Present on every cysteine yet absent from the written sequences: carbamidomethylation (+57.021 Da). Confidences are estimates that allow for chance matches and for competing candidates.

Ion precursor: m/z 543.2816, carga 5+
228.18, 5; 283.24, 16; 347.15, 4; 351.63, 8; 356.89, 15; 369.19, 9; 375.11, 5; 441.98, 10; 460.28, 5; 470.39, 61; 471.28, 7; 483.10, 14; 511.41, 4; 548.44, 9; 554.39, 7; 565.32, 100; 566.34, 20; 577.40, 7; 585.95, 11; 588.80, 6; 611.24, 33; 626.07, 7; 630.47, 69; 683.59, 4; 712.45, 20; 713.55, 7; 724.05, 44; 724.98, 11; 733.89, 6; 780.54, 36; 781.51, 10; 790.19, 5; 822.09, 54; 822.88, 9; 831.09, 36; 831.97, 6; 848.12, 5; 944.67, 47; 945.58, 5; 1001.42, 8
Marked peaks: {"y3 +HGR": 369.19, "y5 +PV": 565.32, "y5^2": 283.24, "y6 +F": 712.45, "y6^2": 356.89, "y8^2 +GL": 441.98, "y9^2 +G": 470.39, "y11^2 +TL": 577.40, "b13^2": 724.05, "b13^3": 483.10, "b14^2 +I": 780.54, "b15^2 +T": 831.09, "b17^3 +LG": 611.24, "b18^2 +G": 944.67, "b18^3": 630.47, "y5 isotope": 566.34, "y6 isotope": 713.55}
Peptide call: GHPHM(ox)NSIRIDGDITLGGLFPVHGR
ID confidence: very likely, 90%
PTMs: oxidation on M5 | Explained intensity: 73% | Backbone bonds with an ion: 9 of 24 | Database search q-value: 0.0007 | Observed mass: 2711.372 Da | Stretches of unproven order: G1-D13, P21-V22, H23-R25

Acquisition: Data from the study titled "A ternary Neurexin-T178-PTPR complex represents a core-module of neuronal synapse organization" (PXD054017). The study covers Mus musculus and Rattus norvegicus. Conditions of this sample: material: brain membrane fraction; treatment: affinity purification with anti-GRM4; method: Orbitrap Elite, CID top10. Peptides were produced with trypsin as the protease. These are CID spectra. Fragments were measured at unit resolution, so match them within 0.5 m/z.